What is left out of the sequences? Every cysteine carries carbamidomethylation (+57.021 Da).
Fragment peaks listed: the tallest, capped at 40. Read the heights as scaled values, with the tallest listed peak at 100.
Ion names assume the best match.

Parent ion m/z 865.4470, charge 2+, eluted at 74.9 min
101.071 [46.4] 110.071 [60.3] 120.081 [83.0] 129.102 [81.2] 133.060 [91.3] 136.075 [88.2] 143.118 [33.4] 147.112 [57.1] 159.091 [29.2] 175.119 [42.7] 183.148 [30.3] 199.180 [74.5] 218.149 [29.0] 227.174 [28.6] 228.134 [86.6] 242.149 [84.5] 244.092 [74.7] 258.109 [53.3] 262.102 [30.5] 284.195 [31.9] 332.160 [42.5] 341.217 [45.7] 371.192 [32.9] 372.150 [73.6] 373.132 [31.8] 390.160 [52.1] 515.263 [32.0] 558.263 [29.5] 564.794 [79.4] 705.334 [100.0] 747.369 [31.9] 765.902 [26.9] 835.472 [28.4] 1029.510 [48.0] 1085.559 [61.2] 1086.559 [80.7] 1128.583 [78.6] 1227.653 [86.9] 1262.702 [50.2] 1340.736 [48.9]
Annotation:
* 133.060 = y1 +N
* 262.102 = y2 +E
* 390.160 = y3 +Q
* 558.263 = b5
* 705.334 = b6 +F
* 1029.510 = b9 +PIN
* 515.263 = b9++
* 1128.583 = b10 +V
* 564.794 = b10++
* 1227.653 = b11 +V
* 1340.736 = b12 +I
* 244.092 = y2-H2O
* 372.150 = y3-H2O
* 373.132 = y3-NH3
* 332.160 = b3-H2O
* 228.134 = IN internal
* 242.149 = IQ internal
* 258.109 = QE internal
* 341.217 = VIQ internal
* 371.192 = IQE internal
* 101.071 = imm(Q)
* 110.071 = imm(H)
* 120.081 = imm(F)
* 136.075 = imm(Y)
Putative IDs:
1. SVYAHFPINVVIQEN (firm, 99%)
Formula: C80H120N20O23; Theoretical neutral mass: 1728.8835 Da; Explained intensity: 67%; Backbone bonds with an ion: 8 of 14; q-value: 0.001; Source protein: Large ribosomal subunit protein uL6 (RPL9, P32969); Taxon: Homo sapiens; Neutral mass: 1728.879 Da; Cleavage: one end was not made by the enzyme; Order not fixed by the main ion series: S1-H5, P7-N9

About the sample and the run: The sample was taken from Homo sapiens. Sample conditions: material: cells; treatment: bait: FLAG-S-USP46; extract: tandem affinity purification (anti-FLAG then S-protein). For digestion, trypsin was used. Spectra were acquired by HCD fragmentation; the instrument was Q Exactive.